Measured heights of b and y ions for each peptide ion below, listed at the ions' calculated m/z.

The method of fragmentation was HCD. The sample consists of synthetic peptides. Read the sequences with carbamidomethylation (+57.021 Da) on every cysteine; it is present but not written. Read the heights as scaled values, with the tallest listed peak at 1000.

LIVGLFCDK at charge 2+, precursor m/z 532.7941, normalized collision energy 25
[
227.175:480 <b2>
262.140:10 <y2>
326.244:50 <b3>
383.265:30 <b4>
419.710:150 <y7^2+>
422.170:40 <y3>
476.252:20 <y8^2+>
496.349:10 <b5>
569.239:110 <y4>
682.323:60 <y5>
739.344:420 <y6>
838.413:1000 <y7>
951.497:40 <y8>
]

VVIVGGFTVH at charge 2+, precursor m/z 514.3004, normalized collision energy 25
[
156.077:60 <y1>
199.144:1000 <b2>
255.145:30 <y2>
312.228:510 <b3>
356.193:30 <y3>
358.690:20 <y7^2+>
411.297:70 <b4>
415.232:160 <y8^2+>
464.766:20 <y9^2+>
503.261:10 <y4>
560.283:80 <y5>
617.304:630 <y6>
716.373:460 <y7>
773.456:460 <b8>
829.457:540 <y8>
872.524:20 <b9>
928.525:40 <y9>
]

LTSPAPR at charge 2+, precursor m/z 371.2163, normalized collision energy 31
[
175.119:80 <y1>
215.139:160 <b2>
220.634:450 <y4^2+>
264.150:50 <y5^2+>
272.172:250 <y2>
343.209:210 <y3>
440.262:780 <y4>
527.294:1000 <y5>
628.341:460 <y6>
]

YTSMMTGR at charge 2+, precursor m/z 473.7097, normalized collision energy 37
[
175.119:150 <y1>
232.140:60 <y2>
265.118:70 <b2>
333.188:170 <y3>
464.229:360 <y4>
595.269:230 <y5>
682.301:1000 <y6>
783.349:350 <y7>
]

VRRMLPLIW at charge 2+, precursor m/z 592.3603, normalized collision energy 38
[
205.097:486 <y1>
256.177:29 <b2>
318.181:257 <y2>
328.705:86 <b5^2+>
377.231:343 <b6^2+>
412.278:57 <b3>
433.773:1000 <b7^2+>
490.315:343 <b8^2+>
528.318:57 <y4>
543.318:29 <b4>
656.402:114 <b5>
753.455:57 <b6>
866.539:343 <b7>
928.544:57 <y7>
979.623:57 <b8>
]

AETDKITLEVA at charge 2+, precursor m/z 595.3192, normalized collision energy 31
[
189.123:500 <y2>
201.087:330 <b2>
417.162:50 <b4>
436.740:30 <b8^2+>
501.261:30 <b9^2+>
545.257:80 <b5>
658.341:200 <b6>
759.388:220 <b7>
872.472:280 <b8>
989.551:80 <y9>
1001.515:1000 <b9>
]

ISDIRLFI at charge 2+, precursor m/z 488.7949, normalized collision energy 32
[
132.102:70 <y1>
201.123:110 <b2>
279.170:30 <y2>
316.150:20 <b3>
548.355:90 <y4>
585.336:70 <b5>
661.440:640 <y5>
698.420:50 <b6>
776.466:490 <y6>
845.488:100 <b7>
863.499:1000 <y7>
]

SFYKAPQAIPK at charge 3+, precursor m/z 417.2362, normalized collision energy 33
[
147.113:240 <y1>
235.108:160 <b2>
244.166:1000 <y2>
327.203:100 <y6^2+>
357.250:70 <y3>
398.171:10 <b3>
426.769:120 <y8^2+>
428.287:80 <y4>
508.300:70 <y9^2+>
556.345:40 <y5>
597.303:70 <b5>
653.398:320 <y6>
694.356:10 <b6>
724.435:290 <y7>
852.530:40 <y8>
893.452:10 <b8>
]